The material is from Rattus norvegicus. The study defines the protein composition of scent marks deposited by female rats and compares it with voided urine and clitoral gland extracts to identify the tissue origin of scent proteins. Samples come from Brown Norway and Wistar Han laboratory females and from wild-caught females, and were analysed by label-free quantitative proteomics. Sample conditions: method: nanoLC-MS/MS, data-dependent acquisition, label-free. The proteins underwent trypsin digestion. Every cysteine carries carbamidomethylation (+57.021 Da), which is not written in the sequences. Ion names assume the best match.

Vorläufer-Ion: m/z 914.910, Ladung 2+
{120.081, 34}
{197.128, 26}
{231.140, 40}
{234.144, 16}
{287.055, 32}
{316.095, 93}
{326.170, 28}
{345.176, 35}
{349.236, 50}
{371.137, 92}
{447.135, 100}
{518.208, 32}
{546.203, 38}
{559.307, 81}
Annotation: 234.144 (y2), 559.307 (y5), 316.095 (b3), 447.135 (b4), 546.203 (b5), 345.176 (y3-18), 518.208 (a5), 197.128 (int PV), 326.170 (int PVE), 120.081 (Imm-F)
Ranked matches: {"(pyro)-QM(ox)GMVFALDYDPVESK": 0.85, "(pyro)-QMGM(ox)VFALDYDPVESK": 0.05}
Monoisotopic mass: 1827.8059 Da
Bonds covered: 5 of 15
Source protein: Pro-epidermal growth factor (Egf, P07522)
Protein positions: 512-527
Protein's organism: Rattus norvegicus
Precursor neutral mass: 1827.805 Da
Stretches of unproven order: Q1-G3, F6-D11, P12-E14, S15-K16